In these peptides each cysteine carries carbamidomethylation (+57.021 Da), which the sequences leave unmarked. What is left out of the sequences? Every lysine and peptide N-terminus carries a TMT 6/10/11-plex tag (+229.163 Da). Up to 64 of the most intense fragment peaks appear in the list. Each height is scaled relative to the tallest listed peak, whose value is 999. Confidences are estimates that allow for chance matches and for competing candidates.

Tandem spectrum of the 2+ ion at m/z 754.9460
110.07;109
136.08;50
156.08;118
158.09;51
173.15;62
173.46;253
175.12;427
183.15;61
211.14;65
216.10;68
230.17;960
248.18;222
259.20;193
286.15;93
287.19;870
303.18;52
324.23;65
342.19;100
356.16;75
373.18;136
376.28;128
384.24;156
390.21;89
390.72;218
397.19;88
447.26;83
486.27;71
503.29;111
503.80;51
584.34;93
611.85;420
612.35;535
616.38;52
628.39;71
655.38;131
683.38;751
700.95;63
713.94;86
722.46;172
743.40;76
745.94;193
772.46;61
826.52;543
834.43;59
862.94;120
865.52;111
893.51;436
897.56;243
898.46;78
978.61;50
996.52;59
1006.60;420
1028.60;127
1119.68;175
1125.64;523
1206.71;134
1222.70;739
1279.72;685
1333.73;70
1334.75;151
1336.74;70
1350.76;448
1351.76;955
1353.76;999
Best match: GPPMAPIIISQR
How sure: very strong
Chemical formula: C65[13C]4H118N17[15N]O17S
Theoretical neutral mass: 1507.8748 Da
Bond coverage: 10 of 11
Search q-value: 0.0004
Taxon: Homo sapiens
Precursor neutral mass: 1507.877 Da
Order taken from the database: P6-I7
Interpreted peaks:
110.07;109 <n/a>
136.08;50 <n/a>
156.08;118 <n/a>
158.09;51 <y1-NH3>
173.15;62 <n/a>
173.46;253 <n/a>
175.12;427 <y1>
183.15;61 <internal-PI-CO>
211.14;65 <internal-PI>
216.10;68 <internal-SQ>
230.17;960 <cleaved tag>
248.18;222 <n/a>
259.20;193 <a1>
286.15;93 <y2-NH3>
287.19;870 <b1>
303.18;52 <y2>
324.23;65 <internal-PII>
342.19;100 <n/a>
356.16;75 <n/a>
373.18;136 <y3-NH3>
376.28;128 <n/a>
384.24;156 <b2>
390.21;89 <y3>
390.72;218 <n/a>
397.19;88 <internal-PPMA>
447.26;83 <n/a>
486.27;71 <y4-NH3>
503.29;111 <y4>
503.80;51 <n/a>
584.34;93 <n/a>
611.85;420 <y11 2+>
612.35;535 <y11 2+ 13C>
616.38;52 <y5>
628.39;71 <n/a>
655.38;131 <a5>
683.38;751 <b5>
700.95;63 <n/a>
713.94;86 <n/a>
722.46;172 <n/a>
743.40;76 <n/a>
745.94;193 <p-H2O 2+>
772.46;61 <n/a>
826.52;543 <y7>
834.43;59 <n/a>
862.94;120 <n/a>
865.52;111 <a7>
893.51;436 <b7>
897.56;243 <y8>
898.46;78 <n/a>
978.61;50 <a8>
996.52;59 <n/a>
1006.60;420 <b8>
1028.60;127 <y9>
1119.68;175 <b9>
1125.64;523 <y10>
1206.71;134 <b10>
1222.70;739 <y11>
1279.72;685 <n/a>
1333.73;70 <n/a>
1334.75;151 <n/a>
1336.74;70 <n/a>
1350.76;448 <n/a>
1351.76;955 <n/a>
1353.76;999 <n/a>

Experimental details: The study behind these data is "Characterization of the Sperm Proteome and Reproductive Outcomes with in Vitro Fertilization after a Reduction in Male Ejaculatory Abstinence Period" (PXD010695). The biological source of the sample is Homo sapiens. Experimental condition: material: sperm from semen; clinical group: normal. Digestion protease: trypsin. The instrument was Orbitrap Fusion, and the fragmentation method was HCD.